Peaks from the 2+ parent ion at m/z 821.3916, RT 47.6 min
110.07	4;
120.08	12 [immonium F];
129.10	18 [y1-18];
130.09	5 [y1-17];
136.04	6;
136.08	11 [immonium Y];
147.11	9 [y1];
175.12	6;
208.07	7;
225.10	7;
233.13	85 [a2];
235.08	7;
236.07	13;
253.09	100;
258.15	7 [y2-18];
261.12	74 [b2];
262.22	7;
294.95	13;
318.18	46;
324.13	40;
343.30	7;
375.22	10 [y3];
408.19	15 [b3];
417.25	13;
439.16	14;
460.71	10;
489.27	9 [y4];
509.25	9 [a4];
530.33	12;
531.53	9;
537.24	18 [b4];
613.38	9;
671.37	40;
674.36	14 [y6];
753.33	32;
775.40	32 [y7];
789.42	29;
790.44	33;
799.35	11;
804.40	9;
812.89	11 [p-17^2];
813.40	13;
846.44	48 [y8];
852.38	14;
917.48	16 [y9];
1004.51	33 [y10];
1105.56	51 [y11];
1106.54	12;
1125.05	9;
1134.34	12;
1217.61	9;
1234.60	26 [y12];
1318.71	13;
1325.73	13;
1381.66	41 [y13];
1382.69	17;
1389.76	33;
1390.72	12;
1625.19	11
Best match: PYFETSAATGQNVEK
Match confidence: near certain
Modifications: none; Theoretical neutral mass: 1640.7682 Da; Mass error: +0.3 ppm; Explained intensity: 46%; Bond coverage: 11 of 14; Protein: Ras-related protein Rab-27B (RAB27B, O00194); Protein positions: 158-172; Order not shown by the fragments: P1-Y2, G10-Q11, V13-E14

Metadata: The sample is from Homo sapiens. Fragment ions were generated by HCD.